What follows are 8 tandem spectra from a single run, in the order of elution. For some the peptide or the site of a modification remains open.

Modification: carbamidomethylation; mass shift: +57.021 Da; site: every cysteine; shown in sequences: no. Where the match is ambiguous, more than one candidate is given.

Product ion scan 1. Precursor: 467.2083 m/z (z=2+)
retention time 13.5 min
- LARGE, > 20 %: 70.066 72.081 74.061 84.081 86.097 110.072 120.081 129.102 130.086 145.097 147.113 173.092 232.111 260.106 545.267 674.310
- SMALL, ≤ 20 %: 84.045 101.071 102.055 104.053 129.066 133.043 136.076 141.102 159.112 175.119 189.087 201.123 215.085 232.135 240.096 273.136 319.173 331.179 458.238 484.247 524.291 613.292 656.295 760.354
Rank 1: CVEPESGR
ID confidence: tentative
Next best: nothing close
Fragment ions: Imm-P = 70.066; Imm-V = 72.081; Imm-E-H2O = 84.045; Imm-E = 102.055; a1 = 133.043; y1 = 175.119; a2 = 232.111; b2 = 260.106; y5²⁺ = 273.136; y3 = 319.173; y5 = 545.267; y6-H2O = 656.295; y6 = 674.310

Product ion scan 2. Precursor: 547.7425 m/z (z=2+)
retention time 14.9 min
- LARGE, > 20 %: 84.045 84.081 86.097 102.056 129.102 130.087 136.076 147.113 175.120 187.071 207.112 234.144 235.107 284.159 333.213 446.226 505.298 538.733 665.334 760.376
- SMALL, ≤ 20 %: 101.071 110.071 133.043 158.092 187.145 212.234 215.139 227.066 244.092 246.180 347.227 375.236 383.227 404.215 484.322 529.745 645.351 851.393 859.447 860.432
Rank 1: QDGECGTLSK
ID confidence: good
Next best: nothing close
PTMs: only the fixed ones
Cleavages seen: 6 of 9
Fragment ions: Imm-E-H2O = 84.045; Imm-K-NH3 = 84.081; Imm-L/I = 86.097; a1 = 101.071; Imm-E = 102.056; y1-H2O = 129.102; y1-NH3 = 130.087; Imm-C(cam) = 133.043; y1 = 147.113; b2-NH3 = 227.066; y2 = 234.144; b2 = 244.092; y3 = 347.227; y5 = 505.298; prec-H2O²⁺ = 538.733; y6 = 665.334; y8 = 851.393

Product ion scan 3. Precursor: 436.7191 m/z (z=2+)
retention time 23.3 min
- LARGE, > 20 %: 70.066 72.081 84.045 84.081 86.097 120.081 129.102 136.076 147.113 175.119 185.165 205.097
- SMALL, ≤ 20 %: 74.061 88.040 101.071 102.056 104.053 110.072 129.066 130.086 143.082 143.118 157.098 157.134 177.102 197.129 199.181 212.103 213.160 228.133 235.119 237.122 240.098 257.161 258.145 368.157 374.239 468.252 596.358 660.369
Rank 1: (pyro)-QQQMVQK
ID confidence: tentative
Next best: nothing close
Fragment ions: Imm-V = 72.081; a1 = 84.045; Imm-K-NH3 = 84.081; Imm-Q = 101.071; Imm-M = 104.053; y1-H2O = 129.102; y1-NH3 = 130.086; y1 = 147.113; a2 = 212.103; b2 = 240.098; y2-H2O = 257.161; y2-NH3 = 258.145; b3 = 368.157; y3 = 374.239

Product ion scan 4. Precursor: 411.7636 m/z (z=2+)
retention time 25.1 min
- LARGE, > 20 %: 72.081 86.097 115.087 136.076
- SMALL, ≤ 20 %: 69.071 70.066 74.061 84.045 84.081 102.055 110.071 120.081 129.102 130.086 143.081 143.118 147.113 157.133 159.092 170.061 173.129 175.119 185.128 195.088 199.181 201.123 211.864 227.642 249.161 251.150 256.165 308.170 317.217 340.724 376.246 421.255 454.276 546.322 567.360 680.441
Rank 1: AALIHGLK
ID confidence: good
Next best: nothing close
PTMs: none
Cleavages seen: 6 of 7
Fragment ions: Imm-K-NH3 = 84.081; Imm-L/I = 86.097; Imm-H = 110.071; a2 = 115.087; y1-H2O = 129.102; y1-NH3 = 130.086; b2 = 143.081; y1 = 147.113; AL-CO internal = 157.133; AL internal = 185.128; HG internal = 195.088; y4²⁺ = 227.642; IH internal = 251.150; b3 = 256.165; IHG internal = 308.170; y3 = 317.217; y6²⁺ = 340.724; y7²⁺ = 376.246; LIHG internal = 421.255; y4 = 454.276; y5 = 567.360; y6 = 680.441

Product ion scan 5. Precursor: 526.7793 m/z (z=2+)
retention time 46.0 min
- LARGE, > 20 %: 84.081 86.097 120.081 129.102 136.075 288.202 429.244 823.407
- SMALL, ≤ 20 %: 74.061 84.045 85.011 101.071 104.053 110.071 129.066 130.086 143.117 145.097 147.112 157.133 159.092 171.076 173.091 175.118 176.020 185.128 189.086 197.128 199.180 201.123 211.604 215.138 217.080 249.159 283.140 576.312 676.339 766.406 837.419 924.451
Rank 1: KTFWSDLR
ID confidence: good
Next best: nothing close
PTMs: none
Cleavages seen: 5 of 7
Fragment ions: Imm-T = 74.061; Imm-K-NH3 = 84.081; Imm-L/I = 86.097; Imm-F = 120.081; Imm-W = 159.092; y1 = 175.118; y2 = 288.202; y5 = 676.339; y6 = 823.407; y7 = 924.451

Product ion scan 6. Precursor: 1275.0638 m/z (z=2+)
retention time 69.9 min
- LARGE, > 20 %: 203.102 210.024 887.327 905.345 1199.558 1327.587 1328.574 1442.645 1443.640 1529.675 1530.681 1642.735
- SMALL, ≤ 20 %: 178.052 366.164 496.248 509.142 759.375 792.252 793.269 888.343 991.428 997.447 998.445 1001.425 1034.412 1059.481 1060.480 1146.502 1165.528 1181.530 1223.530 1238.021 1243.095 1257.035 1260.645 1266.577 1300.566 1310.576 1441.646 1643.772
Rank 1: no reliable match

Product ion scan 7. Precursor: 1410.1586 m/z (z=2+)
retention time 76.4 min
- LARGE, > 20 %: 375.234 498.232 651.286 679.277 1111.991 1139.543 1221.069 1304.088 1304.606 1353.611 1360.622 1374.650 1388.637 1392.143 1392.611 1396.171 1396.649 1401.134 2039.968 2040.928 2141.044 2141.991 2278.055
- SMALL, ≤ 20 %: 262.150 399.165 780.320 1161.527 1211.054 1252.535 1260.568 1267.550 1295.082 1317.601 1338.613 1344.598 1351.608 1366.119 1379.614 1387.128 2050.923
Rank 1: unidentified

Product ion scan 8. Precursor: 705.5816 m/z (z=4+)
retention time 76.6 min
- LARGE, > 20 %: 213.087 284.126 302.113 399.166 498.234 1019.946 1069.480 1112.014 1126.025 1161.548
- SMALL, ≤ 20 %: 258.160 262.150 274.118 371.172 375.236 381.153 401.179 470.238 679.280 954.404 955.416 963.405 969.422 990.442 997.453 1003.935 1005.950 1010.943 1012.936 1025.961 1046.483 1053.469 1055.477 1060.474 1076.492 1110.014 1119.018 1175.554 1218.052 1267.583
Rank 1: no reliable match

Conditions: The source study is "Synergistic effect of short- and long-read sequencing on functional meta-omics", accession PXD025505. The study compares short-read, long-read and hybrid metagenomic assemblies for gene and protein prediction. For one human fecal sample from a healthy volunteer, metatranscriptomic and metaproteomic data were used to check the metagenome-based protein predictions. The single metaproteomic run is searched against the predicted protein databases. For digestion, trypsin was used. Instrument = Q Exactive HF.